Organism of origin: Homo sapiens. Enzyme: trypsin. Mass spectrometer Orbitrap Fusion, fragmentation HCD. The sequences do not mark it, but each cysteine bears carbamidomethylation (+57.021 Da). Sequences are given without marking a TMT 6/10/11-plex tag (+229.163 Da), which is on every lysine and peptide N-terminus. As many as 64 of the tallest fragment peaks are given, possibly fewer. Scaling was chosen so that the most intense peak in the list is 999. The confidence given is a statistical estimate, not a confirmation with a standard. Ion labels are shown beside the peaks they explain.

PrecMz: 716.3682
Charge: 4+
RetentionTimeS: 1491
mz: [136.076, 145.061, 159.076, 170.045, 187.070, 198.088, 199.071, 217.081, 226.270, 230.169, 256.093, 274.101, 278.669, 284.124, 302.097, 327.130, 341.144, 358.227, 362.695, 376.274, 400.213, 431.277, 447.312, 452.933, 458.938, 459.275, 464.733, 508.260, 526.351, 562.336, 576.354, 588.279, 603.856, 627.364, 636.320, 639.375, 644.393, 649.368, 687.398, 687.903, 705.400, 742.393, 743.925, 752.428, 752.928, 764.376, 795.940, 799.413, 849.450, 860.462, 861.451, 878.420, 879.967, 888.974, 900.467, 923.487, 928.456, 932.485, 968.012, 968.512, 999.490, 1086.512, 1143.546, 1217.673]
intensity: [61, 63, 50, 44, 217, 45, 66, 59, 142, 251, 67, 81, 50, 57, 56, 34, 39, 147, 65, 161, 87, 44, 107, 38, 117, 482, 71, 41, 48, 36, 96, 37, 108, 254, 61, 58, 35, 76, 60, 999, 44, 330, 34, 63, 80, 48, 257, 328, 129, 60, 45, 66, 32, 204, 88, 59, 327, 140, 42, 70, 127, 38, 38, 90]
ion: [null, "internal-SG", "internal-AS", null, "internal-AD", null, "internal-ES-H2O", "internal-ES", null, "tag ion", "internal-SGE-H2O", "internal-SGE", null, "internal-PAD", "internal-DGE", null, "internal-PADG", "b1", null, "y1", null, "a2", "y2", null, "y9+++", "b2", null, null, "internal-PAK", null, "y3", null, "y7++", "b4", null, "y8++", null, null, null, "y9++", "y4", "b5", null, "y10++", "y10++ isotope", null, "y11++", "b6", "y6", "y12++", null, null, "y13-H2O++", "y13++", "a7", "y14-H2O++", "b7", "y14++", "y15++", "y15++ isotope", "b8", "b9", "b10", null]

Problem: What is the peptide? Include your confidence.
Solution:
  QTPADGEASGESEPAKGSEEAK 0.99

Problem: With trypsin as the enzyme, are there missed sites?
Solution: Missed cleavages: 1; C-terminal to K16.

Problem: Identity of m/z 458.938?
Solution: At m/z 458.938 the ion is y9+++, which denotes the last 9 residues (PAKGSEEAK), charge 3+.